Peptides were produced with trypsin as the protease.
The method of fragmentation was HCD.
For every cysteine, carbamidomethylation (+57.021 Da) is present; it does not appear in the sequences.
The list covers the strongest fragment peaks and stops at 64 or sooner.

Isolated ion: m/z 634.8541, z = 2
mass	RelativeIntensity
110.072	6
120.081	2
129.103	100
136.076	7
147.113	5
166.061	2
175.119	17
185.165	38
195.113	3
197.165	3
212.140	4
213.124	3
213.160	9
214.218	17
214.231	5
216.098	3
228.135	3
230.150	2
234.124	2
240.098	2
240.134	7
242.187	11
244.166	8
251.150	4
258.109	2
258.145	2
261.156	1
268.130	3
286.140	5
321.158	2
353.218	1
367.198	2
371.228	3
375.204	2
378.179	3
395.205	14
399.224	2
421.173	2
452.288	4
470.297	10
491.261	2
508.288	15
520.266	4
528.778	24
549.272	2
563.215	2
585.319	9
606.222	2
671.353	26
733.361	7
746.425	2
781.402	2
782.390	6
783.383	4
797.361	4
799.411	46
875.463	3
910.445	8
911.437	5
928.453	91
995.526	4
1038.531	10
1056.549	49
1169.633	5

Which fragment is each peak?
136.076 imm Y | 175.119 y1 | 185.165 a2 | 213.160 b2 | 230.150 KE-CO internal | 240.098 EQ-H2O internal | 240.134 KE-H2O internal | 242.187 LK internal | 258.109 EQ internal | 258.145 KE internal | 321.158 y2-NH3 | 353.218 LKE-H2O internal | 371.228 LKE internal | 378.179 y3-NH3 | 395.205 y3 | 421.173 EQY internal | 452.288 b4-H2O | 470.297 b4 | 491.261 y4-NH3 | 508.288 y4 | 520.266 y8-NH3²⁺ | 528.778 y8²⁺ | 549.272 KEQY internal | 585.319 y9²⁺ | 671.353 y5 | 782.390 y6-NH3 | 799.411 y6 | 910.445 y7-H2O | 928.453 y7 | 1038.531 y8-H2O | 1056.549 y8 | 1169.633 y9

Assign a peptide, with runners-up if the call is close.
VLKEQYLGYR (confidence 99%)

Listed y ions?
y1, y3, y4, y5, y6, y7, y8 and y9.

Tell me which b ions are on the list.
b2 and b4.

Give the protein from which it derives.
Nucleoporin p58/p45 (NUP58, Q9BVL2, Homo sapiens), residues 412 to 421.

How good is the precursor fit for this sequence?
Against the calculated m/z of 634.8535, the error is +0.9 ppm.